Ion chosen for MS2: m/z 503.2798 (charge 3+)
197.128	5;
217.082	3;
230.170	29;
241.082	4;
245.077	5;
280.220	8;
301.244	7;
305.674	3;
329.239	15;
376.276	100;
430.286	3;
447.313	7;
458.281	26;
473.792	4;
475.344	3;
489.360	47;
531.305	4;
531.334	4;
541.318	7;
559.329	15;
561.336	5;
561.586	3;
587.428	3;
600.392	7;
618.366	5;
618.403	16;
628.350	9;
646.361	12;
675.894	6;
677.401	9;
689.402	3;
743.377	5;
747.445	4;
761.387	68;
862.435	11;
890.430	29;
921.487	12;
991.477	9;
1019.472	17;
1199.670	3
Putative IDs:
#1 [TMT6plex]-VETSDEEIK[TMT6plex] [near certain]
Modified residues: a TMT 6/10/11-plex tag on the N-terminus and a TMT 6/10/11-plex tag on K9 | Elemental formula: C59[13C]8H112N12[15N]2O24 | Matched intensity: 84% | Bonds covered: 8 of 8 | Source protein: Epoxide hydrolase 1 (Ephx1, Q9D379) | Protein positions: 53-61 | Measured neutral mass: 1506.818 Da | Residues the ladder does not order: none
Annotation: 376.276 (y(1)), 489.360 (y(2)), 618.403 (y(3)), 747.445 (y(4)), 329.239 (b(1)), 458.281 (b(2)), 559.329 (b(3)), 646.361 (b(4)), 761.387 (b(5)), 890.430 (b(6)), 1019.472 (b(7)), 600.392 (y(3)-18), 541.318 (b(3)-18), 628.350 (b(4)-18), 743.377 (b(5)-18), 301.244 (a(1)), 430.286 (a(2)), 531.334 (a(3)), 618.366 (a(4)), 862.435 (a(6)), 991.477 (a(7)), 217.082 (int(DE-28)), 245.077 (int(DE)), 230.170 (whole tag)

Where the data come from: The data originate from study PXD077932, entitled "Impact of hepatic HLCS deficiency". The sample analysed here came from Mus musculus. Conditions of this sample: run type: fraction series; material: liver; genotype: Hlcs floxed; time: 24 h fasted; tmt mix: eGFP-injected control and iCre-injected Hlcs liver knockout; fraction: 11. Proteins were digested with trypsin. Spectra were acquired by HCD fragmentation; the instrument was Orbitrap Fusion Lumos.